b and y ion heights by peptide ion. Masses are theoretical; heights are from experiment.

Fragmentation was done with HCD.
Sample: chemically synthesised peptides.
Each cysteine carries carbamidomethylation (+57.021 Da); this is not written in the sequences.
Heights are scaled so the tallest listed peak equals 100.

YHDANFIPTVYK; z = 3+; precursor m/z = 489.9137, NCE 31
147.11	7	y1
301.13	11	b2
304.18	19	y5(2+)
310.18	22	y2
374.66	2	b6(2+)
409.24	10	y3
416.16	7	b3
434.25	2	y7(2+)
487.19	5	b4
510.29	9	y4
601.24	29	b5
607.34	100	y5
720.43	1	y6
748.30	73	b6
861.39	2	b7

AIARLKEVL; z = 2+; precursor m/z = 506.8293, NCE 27
132.10	11	y1
185.13	14	b2
231.17	21	y2
256.17	1	b3
327.23	3	b6(2+)
360.21	3	y3
391.75	23	b7(2+)
412.27	4	b4
414.77	4	y7(2+)
441.28	100	b8(2+)
471.31	5	y8(2+)
488.31	3	y4
525.35	8	b5
601.39	1	y5
653.45	29	b6
757.49	2	y6
782.49	42	b7
828.53	21	y7
881.56	8	b8

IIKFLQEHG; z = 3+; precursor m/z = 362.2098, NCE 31
213.10	75	y2
342.14	28	y3
429.73	58	y7(2+)
470.20	14	y4
486.27	12	y8(2+)
502.34	6	b4
583.28	41	y5
730.35	100	y6
858.45	15	y7

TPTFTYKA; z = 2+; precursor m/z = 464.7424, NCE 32
199.11	91	b2
218.15	58	y2
300.16	17	b3
381.21	34	y3
414.22	100	y7(2+)
447.22	33	b4
482.26	50	y4
548.27	9	b5
629.33	64	y5
730.38	88	y6
827.43	27	y7

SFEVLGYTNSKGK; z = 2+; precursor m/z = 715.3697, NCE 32
204.13	6	y2
235.11	54	b2
332.23	6	y3
364.15	88	b3
419.26	7	y4
427.72	3	y8(2+)
463.22	28	b4
484.26	6	y9(2+)
533.30	7	y5
533.80	5	y10(2+)
576.30	4	b5
598.32	6	y11(2+)
633.32	3	b6
634.35	17	y6
797.42	17	y7
854.44	100	y8
967.52	73	y9
1066.59	24	y10
1195.63	12	y11